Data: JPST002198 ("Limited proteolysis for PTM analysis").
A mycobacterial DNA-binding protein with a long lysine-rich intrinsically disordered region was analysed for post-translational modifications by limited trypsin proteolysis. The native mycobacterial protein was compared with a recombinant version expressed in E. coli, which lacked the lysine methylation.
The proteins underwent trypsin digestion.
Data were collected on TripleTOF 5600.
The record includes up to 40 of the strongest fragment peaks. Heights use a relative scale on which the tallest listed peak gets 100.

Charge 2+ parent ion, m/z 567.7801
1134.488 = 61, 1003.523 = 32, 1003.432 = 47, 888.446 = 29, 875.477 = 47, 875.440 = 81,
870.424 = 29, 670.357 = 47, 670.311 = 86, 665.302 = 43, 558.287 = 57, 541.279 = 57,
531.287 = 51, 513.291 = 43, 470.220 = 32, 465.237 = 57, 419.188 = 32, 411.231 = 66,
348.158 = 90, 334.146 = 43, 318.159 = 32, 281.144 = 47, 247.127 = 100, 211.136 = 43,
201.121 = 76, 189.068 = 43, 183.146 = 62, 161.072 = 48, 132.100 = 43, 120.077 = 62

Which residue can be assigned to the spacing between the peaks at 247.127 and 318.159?
Subtraction gives 71.032, which matches the residue mass of alanine (A) (71.037).

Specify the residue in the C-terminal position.
Leucine or isoleucine, i.e. L/I.

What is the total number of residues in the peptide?
Its length is 11 residues.

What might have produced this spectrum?
GMAPIAEFADL
Estimated confidence: 99%

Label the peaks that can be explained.
132.100 y1, 161.072 a2, 189.068 b2, 247.127 y2, 318.159 y3, 419.188 int(AEFA), 465.237 y4, 541.279 b6, 558.287 int(PIAEF), 665.302 y6, 670.311 b7, 870.424 b9-18, 875.440 y8, 888.446 b9, 1003.432 b10

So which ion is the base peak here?
m/z: 247.127 | Ion: y2 | Description: the last 2 residues (DL), charge 1+

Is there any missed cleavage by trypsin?
No.

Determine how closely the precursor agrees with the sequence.
From the calculated m/z, 567.7786, an error of +2.6 ppm follows.